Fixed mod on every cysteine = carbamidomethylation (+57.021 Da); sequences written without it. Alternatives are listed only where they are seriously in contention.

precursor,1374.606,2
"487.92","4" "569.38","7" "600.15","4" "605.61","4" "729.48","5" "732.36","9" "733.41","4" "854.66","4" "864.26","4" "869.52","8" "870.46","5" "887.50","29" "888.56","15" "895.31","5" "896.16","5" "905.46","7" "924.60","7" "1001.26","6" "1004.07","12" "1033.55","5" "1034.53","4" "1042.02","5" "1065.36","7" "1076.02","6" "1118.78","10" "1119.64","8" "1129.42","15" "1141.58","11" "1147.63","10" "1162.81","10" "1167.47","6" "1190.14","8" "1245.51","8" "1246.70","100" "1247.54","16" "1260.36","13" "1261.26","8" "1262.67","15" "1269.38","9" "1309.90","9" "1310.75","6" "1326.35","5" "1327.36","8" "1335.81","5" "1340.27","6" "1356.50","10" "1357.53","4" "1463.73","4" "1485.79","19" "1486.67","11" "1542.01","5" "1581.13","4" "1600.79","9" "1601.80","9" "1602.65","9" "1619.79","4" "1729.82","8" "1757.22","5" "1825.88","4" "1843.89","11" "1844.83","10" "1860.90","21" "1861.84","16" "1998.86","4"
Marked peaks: b7+ = 887.50, y18+ = 1860.90, b13+ = 1485.79, y18+ M+1 = 1861.84, b7+ M+1 = 888.56, y12+ = 1262.67, b13+ M+1 = 1486.67, b16+ = 1843.89, b16+ M+1 = 1844.83, y11+ = 1147.63, y7+ or b6-H2O+ = 732.36, b14+ = 1600.79, b14+ M+1 = 1601.80, y12-NH3+ = 1245.51, b7-H2O+ = 869.52, b15+ = 1729.82, b18-NH3+ = 1998.86, b16-H2O+ = 1825.88
Best candidate: KYDEITHPPSTTDDENGDKNDNGGK with an M+1 precursor
Probability: 90%
Runners-up: n/a
Monoisotopic mass: 2746.1954 Da
Intensity explained: 35%
Bonds covered: 5 of 24
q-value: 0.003
Organism: Saccharomyces cerevisiae

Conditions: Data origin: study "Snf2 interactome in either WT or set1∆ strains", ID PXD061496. Taxon: Saccharomyces cerevisiae. The study asks whether the histone H3K4 methyltransferase complex SET1C/COMPASS interacts with and methylates the SWI/SNF remodeler subunit Snf2 in vivo. GFP-tagged Snf2 was affinity-purified with GFP nanobodies from wild-type and set1 deletion yeast strains (three biological replicates each, plus untagged controls), and co-purifying proteins and modifications were identified by LC-MS/MS. The sample: material: Snf2-GFP affinity purification; extract: GFP nanobody pull-down, in-gel trypsin digest. Cleavage enzyme: trypsin. The instrument used was Orbitrap Fusion. The fragment scans are low resolution (about ±0.5 m/z).